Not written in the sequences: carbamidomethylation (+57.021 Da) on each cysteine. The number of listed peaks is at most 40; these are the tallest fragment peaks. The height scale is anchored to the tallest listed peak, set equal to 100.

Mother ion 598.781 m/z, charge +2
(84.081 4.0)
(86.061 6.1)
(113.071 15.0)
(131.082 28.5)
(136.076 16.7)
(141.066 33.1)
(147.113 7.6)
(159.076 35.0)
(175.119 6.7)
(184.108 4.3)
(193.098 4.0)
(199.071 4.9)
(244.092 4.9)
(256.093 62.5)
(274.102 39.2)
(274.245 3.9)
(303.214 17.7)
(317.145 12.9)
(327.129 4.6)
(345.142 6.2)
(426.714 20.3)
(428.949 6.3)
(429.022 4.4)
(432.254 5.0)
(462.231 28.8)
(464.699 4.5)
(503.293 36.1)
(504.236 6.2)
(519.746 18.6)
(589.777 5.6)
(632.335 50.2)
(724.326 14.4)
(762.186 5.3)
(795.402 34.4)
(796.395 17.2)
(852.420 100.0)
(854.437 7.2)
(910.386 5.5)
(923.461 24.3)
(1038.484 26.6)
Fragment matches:
* 147.113 = y1 +K
* 303.214 = y2 +R
* 432.254 = y3 +E
* 503.293 = y4 +A
* 632.335 = y5 +E
* 795.402 = y6 +Y
* 852.420 = y7 +G
* 426.714 = y7^2
* 923.461 = y8 +A
* 462.231 = y8^2
* 1038.484 = y9 +D
* 519.746 = y9^2
* 159.076 = b2 +GT
* 274.102 = b3 +D
* 345.142 = b4 +A
* 141.066 = b2-H2O
* 256.093 = b3-H2O
* 327.129 = b4-H2O
* 131.082 = a2
* 317.145 = a4
* 589.777 = precursor-H2O^2
* 244.092 = internal DAG
* 84.081 = imm K-NH3
* 136.076 = imm Y
Match: GTDAGYEAERK
Confidence in the match: 99%
Elemental formula: C49H77N15O20
Calculated mass: 1195.5469 Da
Taxon: Drosophila melanogaster

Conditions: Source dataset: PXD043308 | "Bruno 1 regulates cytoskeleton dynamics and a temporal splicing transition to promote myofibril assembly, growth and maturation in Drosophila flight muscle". The sample was obtained from Drosophila melanogaster. Sample details: material: flight muscle. Enzyme used for proteolysis: trypsin. Setup: Q Exactive HF, HCD.